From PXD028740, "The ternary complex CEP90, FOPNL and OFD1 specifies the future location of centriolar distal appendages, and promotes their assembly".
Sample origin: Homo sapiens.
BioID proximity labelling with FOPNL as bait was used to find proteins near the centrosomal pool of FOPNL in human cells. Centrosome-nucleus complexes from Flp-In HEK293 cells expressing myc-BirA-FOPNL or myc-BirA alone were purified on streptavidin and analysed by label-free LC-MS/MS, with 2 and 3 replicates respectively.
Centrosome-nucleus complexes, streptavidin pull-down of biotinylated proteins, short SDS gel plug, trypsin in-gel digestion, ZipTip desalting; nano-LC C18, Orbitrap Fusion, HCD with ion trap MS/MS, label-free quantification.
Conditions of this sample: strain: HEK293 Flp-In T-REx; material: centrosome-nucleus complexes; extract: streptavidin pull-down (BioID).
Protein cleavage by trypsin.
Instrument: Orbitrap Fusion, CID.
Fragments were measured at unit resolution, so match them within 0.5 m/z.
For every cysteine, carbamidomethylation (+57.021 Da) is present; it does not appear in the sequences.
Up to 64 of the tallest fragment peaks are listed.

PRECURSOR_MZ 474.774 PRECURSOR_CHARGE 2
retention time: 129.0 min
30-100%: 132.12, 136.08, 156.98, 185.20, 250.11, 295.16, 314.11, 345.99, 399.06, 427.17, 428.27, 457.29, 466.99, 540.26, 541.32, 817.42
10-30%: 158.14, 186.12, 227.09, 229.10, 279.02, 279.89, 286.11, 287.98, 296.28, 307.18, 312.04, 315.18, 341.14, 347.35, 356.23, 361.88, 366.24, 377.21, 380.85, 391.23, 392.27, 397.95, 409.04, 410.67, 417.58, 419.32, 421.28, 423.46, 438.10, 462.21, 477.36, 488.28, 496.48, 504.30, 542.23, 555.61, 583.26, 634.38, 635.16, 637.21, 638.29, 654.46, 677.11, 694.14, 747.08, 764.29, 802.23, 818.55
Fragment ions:
* 132.12 = y1
* 136.08 = imm. Y
* 156.98 = a2
* 185.20 = b2
* 286.11 = a3
* 295.16 = y2
* 314.11 = b3
* 391.23 = y3-H2O
* 409.04 = y3
* 427.17 = b4
* 540.26 = b5
* 654.46 = b6
* 764.29 = y6
* 817.42 = b7
Possible sequences: {"ALELLNYL": "firm"}
Modifications: none
Chemical formula: C45H73N9O13
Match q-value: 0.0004
Protein match: ATP-dependent RNA helicase DHX15 (DHX15, O43143)
Organism: Homo sapiens
Observed mass: 947.533 Da
Specificity: one end was not made by the enzyme
Residues the ladder does not order: A1-L2